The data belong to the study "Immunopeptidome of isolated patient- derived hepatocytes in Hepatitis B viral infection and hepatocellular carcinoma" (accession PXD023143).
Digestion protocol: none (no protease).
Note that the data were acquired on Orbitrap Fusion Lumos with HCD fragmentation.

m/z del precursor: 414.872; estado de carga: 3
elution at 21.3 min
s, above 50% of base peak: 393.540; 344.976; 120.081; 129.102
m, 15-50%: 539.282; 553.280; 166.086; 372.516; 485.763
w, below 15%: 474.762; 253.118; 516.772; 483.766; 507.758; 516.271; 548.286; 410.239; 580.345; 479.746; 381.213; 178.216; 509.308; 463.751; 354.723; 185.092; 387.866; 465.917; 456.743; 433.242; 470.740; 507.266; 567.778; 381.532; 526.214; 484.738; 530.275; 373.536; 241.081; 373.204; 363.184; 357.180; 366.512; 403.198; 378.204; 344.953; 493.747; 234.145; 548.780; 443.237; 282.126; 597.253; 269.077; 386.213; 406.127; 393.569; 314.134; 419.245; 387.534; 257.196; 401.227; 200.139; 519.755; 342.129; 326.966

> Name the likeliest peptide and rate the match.
M(ox)EEEKAKKSF
Chance of being right: 99%

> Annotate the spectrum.
imm. F (120.081) | y1 (166.086) | y2 (253.118) | b3-64 (342.129) | y6^2 (354.723) | y3 (381.213) | parent-64^3 (393.540) | b3 (406.127) | y7-18^2 (410.239) | y7^2 (419.245) | y8-18^2 (474.762) | y8^2 (483.766) | y4 (509.308) | y9-18^2 (539.282) | y9^2 (548.286) | y5 (580.345)

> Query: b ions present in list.
b3.

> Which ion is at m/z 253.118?
That peak, m/z 253.118, is y2: the last 2 residues (SF), charge 1+.